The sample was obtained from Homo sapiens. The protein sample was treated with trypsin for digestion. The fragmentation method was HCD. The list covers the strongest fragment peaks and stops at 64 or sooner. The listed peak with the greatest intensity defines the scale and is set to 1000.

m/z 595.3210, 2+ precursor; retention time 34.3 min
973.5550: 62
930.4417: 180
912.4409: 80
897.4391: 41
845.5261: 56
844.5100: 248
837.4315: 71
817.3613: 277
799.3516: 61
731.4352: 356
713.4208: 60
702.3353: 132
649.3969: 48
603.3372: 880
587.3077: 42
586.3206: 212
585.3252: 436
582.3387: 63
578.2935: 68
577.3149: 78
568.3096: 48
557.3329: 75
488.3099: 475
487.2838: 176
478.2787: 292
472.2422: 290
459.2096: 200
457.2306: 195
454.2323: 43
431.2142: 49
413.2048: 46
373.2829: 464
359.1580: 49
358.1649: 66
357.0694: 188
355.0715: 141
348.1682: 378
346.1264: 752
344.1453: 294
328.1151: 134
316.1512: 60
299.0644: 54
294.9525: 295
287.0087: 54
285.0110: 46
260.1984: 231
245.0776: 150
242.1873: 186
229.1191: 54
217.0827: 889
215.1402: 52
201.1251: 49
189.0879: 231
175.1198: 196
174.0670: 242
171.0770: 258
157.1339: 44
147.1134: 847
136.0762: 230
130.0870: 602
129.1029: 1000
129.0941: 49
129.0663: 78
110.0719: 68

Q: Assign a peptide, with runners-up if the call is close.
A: TDELKN(deam)DLLK
Posterior probability: 99%

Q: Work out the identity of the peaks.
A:
129.1029 y1-H2O
130.0870 y1-NH3
147.1134 y1
189.0879 a2
201.1251 int DL-CO
217.0827 b2
229.1191 int DL
242.1873 y2-H2O
245.0776 int DE
260.1984 y2
328.1151 b3-H2O
344.1453 int N(deam)DL
346.1264 b3
358.1649 int DEL
359.1580 int KN(deam)D
373.2829 y3
431.2142 a4
457.2306 int N(deam)DLL
459.2096 b4
472.2422 int LKN(deam)D
478.2787 y8-H2O++
487.2838 y8++
488.3099 y4
585.3252 y5-H2O
586.3206 p-H2O++
587.3077 b5
603.3372 y5
702.3353 b6
713.4208 y6-H2O
731.4352 y6
799.3516 b7-H2O
817.3613 b7
844.5100 y7
912.4409 b8-H2O
930.4417 b8
973.5550 y8

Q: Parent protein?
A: AMSH-like protease (STAMBPL1, Q96FJ0), residues 118 to 127.

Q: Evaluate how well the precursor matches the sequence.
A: The error is +3.1 ppm, given a calculated m/z of 595.3192.

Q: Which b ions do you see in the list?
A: b2, b3, b4, b5, b6, b7 and b8.